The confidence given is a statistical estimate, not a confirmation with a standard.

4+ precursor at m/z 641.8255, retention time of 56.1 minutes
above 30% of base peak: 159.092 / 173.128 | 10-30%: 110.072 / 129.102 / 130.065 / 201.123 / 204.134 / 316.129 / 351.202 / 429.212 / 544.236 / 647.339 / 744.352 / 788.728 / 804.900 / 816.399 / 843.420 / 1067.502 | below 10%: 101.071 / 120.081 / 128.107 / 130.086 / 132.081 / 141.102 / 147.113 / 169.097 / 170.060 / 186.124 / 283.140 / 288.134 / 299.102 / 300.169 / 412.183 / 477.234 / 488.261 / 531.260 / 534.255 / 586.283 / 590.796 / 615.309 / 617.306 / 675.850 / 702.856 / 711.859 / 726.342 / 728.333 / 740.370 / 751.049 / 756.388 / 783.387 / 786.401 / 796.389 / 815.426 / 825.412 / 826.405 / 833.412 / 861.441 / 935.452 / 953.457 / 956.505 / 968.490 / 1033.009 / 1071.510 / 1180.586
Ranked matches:
- TVGGK[Carbamidomethyl]EDVIWELLNHAQEHFGK, 0.70
Observed mass: 2563.273 Da
What each peak is:
y1	147.11
y2	204.13
y3	351.20
y4	488.26
y5	617.31
y7	816.40
y8	953.46
y8^2	477.23
y9	1067.50
y9^2	534.26
y10	1180.59
y10^2	590.80
y11^2	647.34
y12^2	711.86
y13^2	804.90
y14^2	861.44
y16^2	968.49
y17^2	1033.01
y20^3	788.73
b2	201.12
b7	744.35
b8	843.42
b9	956.51
y1-18	129.10
y1-17	130.09
y2-18	186.12
y6-17	728.33
y8-18	935.45
y12-18^2	702.86
y13-17^2	796.39
b7-18	726.34
b8-18	825.41
a2	173.13
a8	815.43
internal WE-28	288.13
internal IW	300.17
internal WE	316.13
internal IWE	429.21
imm(Q)	101.07
imm(H)	110.07
imm(F)	120.08
imm(W)	159.09

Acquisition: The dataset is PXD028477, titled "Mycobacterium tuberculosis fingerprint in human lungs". The study covers Homo sapiens and Mycobacterium tuberculosis H37Rv. Experimental condition: material: exhaled breath condensate; extract: total protein, trypsin digest. Protein digestion was performed with trypsin. Mass spectrometer: Q Exactive HF-X.